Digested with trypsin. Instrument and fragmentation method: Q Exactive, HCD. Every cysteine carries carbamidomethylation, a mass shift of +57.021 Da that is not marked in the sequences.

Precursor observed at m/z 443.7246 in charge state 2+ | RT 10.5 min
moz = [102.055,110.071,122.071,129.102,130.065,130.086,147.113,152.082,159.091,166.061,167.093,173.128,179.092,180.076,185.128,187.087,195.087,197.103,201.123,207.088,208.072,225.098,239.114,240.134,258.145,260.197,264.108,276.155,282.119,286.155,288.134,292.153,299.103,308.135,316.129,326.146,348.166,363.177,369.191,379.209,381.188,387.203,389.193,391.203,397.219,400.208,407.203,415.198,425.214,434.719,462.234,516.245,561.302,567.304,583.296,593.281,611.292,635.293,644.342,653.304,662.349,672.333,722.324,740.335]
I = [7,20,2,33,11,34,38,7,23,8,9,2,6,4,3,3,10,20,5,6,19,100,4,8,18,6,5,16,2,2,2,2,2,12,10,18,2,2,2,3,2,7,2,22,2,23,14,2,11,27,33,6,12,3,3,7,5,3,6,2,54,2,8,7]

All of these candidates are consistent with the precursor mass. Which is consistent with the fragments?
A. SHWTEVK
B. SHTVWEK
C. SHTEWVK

B, peptide SHTVWEK.

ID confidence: very strong
Peak labels: 102.06 E immonium, 110.07 H immonium, 129.10 y1-H2O, 130.09 y1-NH3, 147.11 y1, 159.09 W immonium, 173.13 internal TV-CO, 197.10 a2, 201.12 internal TV, 207.09 b2-H2O, 225.10 b2, 239.11 internal HT, 258.15 y2-H2O, 276.16 y2, 286.16 internal VW, 288.13 internal WE-CO, 308.14 b3-H2O, 316.13 internal WE, 326.15 b3, 369.19 internal TVW-H2O, 387.20 internal TVW, 391.20 y6-H2O^2+, 397.22 a4, 400.21 y6^2+, 407.20 b4-H2O, 415.20 internal VWE, 425.21 b4, 434.72 precursor-H2O^2+, 462.23 y3, 516.25 internal TVWE, 561.30 y4, 583.30 a5, 593.28 b5-H2O, 611.29 b5, 644.34 y5-H2O, 662.35 y5, 722.32 b6-H2O, 740.34 b6